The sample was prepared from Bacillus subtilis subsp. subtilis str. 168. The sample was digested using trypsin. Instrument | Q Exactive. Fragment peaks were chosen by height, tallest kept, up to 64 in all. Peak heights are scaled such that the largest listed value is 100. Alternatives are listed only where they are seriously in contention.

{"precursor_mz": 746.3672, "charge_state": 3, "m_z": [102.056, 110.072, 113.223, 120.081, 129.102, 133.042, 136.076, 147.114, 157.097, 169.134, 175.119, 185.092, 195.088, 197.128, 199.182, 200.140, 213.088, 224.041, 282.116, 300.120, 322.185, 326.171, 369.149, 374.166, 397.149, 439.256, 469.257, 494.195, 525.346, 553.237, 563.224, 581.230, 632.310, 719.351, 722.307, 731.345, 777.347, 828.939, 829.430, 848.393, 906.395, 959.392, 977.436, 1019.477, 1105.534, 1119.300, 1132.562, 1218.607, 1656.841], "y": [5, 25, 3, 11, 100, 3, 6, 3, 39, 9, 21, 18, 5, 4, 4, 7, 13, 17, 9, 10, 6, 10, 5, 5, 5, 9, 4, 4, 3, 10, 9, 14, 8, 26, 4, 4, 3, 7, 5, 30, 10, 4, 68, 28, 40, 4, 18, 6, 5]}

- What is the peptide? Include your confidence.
  SPDSGHPVELIKEESYFFR
Chance of being right: 99%
Other possibilities: none close

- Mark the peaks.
  imm. E 102.056, imm. H 110.072, imm. F 120.081, imm. Y 136.076, a2 157.097, internal PV-CO 169.134, y1 175.119, b2 185.092, internal GH 195.088, internal PV 197.128, internal PD 213.088, b6-H2O++ 282.116, b3 300.120, y2 322.185, internal PVE 326.171, internal DSGH 397.149, internal PVEL 439.256, y3 469.257, internal PDSGH 494.195, a6 553.237, b6-H2O 563.224, b6 581.230, y4 632.310, y5 719.351, b8 777.347, y13++ 828.939, y6 848.393, b9 906.395, y7 977.436, b10 1019.477, y8 1105.534, b11 1132.562, y9 1218.607, y13 1656.841

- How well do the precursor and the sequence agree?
  A theoretical m/z of 746.3673 puts the error at -0.1 ppm.

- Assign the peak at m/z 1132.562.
  The signal at m/z 1132.562 corresponds to b11, namely the first 11 residues (SPDSGHPVELI), charge 1+.

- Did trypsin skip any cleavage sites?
  After K12; 1 in total.